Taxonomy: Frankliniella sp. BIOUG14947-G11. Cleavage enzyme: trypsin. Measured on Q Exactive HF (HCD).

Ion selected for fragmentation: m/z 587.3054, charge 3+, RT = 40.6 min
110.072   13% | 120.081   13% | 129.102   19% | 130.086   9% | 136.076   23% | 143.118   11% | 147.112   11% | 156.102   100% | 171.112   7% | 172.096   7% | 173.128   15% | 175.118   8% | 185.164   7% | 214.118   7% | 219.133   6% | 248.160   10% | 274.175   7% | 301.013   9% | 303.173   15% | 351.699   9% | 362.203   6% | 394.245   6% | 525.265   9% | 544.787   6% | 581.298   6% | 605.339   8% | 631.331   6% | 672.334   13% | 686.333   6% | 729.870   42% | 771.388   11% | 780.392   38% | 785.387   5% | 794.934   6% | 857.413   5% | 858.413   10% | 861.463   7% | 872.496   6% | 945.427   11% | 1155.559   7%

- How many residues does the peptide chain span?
  It contains 14 residues.

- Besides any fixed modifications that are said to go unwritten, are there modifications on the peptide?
  Yes, it is modified: lactylation on K1.

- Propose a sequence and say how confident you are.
  K[Lactyl]TFRPIGSEFYNTK
Conf.: high

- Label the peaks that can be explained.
  immonium F = 120.081, y1-H2O = 129.102, y1-NH3 = 130.086, immonium Y = 136.076, internal IG-CO = 143.118, y1 = 147.112, internal IG = 171.112, a1 = 173.128, y2 = 248.160, a2 = 274.175, b4 2+ = 303.173, b5 2+ = 351.699, y3 = 362.203, y4 = 525.265, b9 2+ = 544.787, precursor-H2O 3+ = 581.298, b4 = 605.339, y5 = 672.334, y12 2+ = 729.870, y13-H2O 2+ = 771.388, y13 2+ = 780.392, b7 = 872.496, y8 = 945.427, y10 = 1155.559

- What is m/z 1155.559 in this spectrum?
  The annotation at m/z 1155.559 is y10, which stands for the last 10 residues (PIGSEFYNTK), charge 1+.

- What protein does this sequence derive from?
  Uncharacterized protein LOC113201998 (LOC113201998, A0A6J1RTY0, Frankliniella occidentalis), residues 139 to 152.

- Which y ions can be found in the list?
  y1, y2, y3, y4, y5, y8, y10, y12 and y13.